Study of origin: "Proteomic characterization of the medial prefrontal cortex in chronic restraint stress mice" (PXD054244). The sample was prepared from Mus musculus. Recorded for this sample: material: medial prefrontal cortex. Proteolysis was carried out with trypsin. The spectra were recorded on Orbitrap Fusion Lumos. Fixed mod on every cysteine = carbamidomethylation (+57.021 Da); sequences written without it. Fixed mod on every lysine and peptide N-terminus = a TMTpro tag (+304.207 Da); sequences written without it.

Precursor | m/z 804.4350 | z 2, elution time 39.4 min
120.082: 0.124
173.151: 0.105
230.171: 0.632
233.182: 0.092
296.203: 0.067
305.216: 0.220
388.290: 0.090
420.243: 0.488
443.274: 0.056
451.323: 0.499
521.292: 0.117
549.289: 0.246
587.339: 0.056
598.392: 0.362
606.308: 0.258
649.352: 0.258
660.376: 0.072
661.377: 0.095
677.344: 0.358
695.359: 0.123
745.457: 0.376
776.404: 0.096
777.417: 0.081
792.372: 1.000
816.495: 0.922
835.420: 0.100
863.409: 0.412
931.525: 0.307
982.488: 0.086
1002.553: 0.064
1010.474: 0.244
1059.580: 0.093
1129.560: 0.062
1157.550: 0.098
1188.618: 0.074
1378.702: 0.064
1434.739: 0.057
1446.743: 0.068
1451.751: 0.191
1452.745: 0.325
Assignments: 451.32 (y1), 598.39 (y2), 1002.55 (y5), 1059.58 (y6), 1188.62 (y7), 420.24 (b1), 549.29 (b2), 606.31 (b3), 1010.47 (b6), 1157.55 (b7), 521.29 (a2), 982.49 (a6), 1129.56 (a7), 120.08 (imm. F), 305.22 (intact tag)
Peptide matches:
- DEGEFQFK | about even, 45%
- DEGEFFQK | less likely, 25%
The peaks leave doubt about the order of one residue pair.